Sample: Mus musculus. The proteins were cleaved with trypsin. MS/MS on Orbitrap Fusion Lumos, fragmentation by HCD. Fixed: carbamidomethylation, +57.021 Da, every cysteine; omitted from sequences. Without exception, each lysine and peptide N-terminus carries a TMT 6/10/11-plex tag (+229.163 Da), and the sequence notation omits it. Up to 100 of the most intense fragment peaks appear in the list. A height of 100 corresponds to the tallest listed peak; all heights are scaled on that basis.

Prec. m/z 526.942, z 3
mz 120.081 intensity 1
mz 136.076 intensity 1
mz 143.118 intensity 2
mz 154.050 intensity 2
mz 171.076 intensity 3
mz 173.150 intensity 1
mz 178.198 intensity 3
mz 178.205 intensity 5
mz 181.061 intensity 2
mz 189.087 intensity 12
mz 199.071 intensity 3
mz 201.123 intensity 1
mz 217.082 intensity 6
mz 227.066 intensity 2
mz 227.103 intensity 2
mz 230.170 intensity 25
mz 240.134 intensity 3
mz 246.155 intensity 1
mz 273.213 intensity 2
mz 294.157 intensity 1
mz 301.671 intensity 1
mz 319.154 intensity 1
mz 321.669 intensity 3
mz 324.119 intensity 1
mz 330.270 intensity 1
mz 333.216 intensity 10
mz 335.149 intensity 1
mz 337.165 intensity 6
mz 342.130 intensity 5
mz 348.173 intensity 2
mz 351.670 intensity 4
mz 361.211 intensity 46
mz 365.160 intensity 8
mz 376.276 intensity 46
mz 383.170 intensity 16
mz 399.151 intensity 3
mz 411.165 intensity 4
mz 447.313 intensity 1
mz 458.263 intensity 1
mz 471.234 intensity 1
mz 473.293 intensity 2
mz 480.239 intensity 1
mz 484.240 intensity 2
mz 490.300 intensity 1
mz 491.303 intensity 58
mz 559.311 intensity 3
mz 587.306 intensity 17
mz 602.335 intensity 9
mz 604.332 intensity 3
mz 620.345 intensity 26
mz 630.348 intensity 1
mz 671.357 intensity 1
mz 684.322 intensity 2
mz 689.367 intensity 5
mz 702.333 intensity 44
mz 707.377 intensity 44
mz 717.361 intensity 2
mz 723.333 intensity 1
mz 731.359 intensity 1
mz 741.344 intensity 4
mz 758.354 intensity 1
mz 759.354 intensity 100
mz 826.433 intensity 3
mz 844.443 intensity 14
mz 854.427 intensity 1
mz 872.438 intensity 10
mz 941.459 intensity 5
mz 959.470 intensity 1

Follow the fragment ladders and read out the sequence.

The neutral mass of the precursor (m/z 526.942, 3+) is 1577.804 Da.

We read the y series from the C-terminus, starting from water plus a proton (19.018):
y1 376.276: +357.258 = K(+229.16)
y2 491.303: +115.027 = D
y3 620.345: +129.042 = E
y4 707.377: +87.032 = S
From the final y ion to the whole peptide (MH+): 871.43 = residues not identified by this step

Reading the b ions from the N-terminus, with a proton (1.007) as the start:
b1 361.211: +360.204 = M with the terminal +229.16
b2 458.263: +97.052 = P
b3 587.306: +129.043 = E
b4 702.333: +115.027 = D
b5 759.354: +57.021 = G
b6 872.438: +113.084 = L/I
b7 959.470: +87.032 = S
Subtracting water and the last b ion from MH+: 601.33 = residues not identified by this step

The matching peptide is MPEDGLSEDK; 1577.801 Da is its calculated mass. Note that the steps do not separate L from I.

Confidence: 99%
Explained peaks:
| m/z | ion |
|---|---|
| 759.354 | b5 |
| 491.303 | y2 |
| 361.211 | b1 |
| 376.276 | y1 |
| 702.333 | b4 |
| 707.377 | y4 |
| 620.345 | y3 |
| 230.170 | cleaved tag |
| 587.306 | b3 |
| 844.443 | a6 |
| 189.087 | internal-SE-CO |
| 333.216 | a1 |
| 872.438 | b6 |
| 602.335 | y3-H2O |
| 217.082 | internal-SE |
| 941.459 | b7-H2O |
| 689.367 | y4-H2O |
| 342.130 | internal-PED |
| 741.344 | b5-H2O |
| 559.311 | a3 |
| 399.151 | internal-PEDG |
| 199.071 | internal-SE-H2O |
| 227.103 | internal-PE |
| 684.322 | b4-H2O |
| 473.293 | y2-H2O |
| 458.263 | b2 |
| 959.470 | b7 |
| 201.123 | internal-LS |
| 731.359 | a5 |
| 301.671 | y3-H2O++ |
| 854.427 | b6-H2O |
| 246.155 | y2++ |
| 324.119 | internal-PED-H2O |